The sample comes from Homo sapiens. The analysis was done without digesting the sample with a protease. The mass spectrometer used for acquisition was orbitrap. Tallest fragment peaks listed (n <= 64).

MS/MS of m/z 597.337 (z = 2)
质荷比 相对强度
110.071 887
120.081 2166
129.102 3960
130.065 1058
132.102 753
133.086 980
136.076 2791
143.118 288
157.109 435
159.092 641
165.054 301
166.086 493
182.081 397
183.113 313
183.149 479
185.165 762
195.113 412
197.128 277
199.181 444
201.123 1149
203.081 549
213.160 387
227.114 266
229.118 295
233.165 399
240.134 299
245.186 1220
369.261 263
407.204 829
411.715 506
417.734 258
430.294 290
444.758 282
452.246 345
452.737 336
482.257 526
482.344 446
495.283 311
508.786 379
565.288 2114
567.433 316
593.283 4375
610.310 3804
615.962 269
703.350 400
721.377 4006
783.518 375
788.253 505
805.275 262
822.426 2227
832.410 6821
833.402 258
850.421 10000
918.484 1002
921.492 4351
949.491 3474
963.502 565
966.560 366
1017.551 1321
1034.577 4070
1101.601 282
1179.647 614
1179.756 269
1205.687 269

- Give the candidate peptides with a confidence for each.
  RSYWKEVLL, 0.99

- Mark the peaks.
  132.10  y1
136.08  imm. Y
159.09  imm. W
185.17  VL-28 internal
201.12  EV-28 internal
213.16  VL internal
227.11  b2-17
229.12  EV internal
245.19  y2
407.20  b3
565.29  a4
593.28  b4
721.38  b5
822.43  a6
832.41  b6-18
833.40  b6-17
850.42  b6
921.49  a7
949.49  b7

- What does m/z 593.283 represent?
  For m/z 593.283, the assignment is b4: the first 4 residues (RSYW), charge 1+.

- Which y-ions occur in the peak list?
  y1 and y2.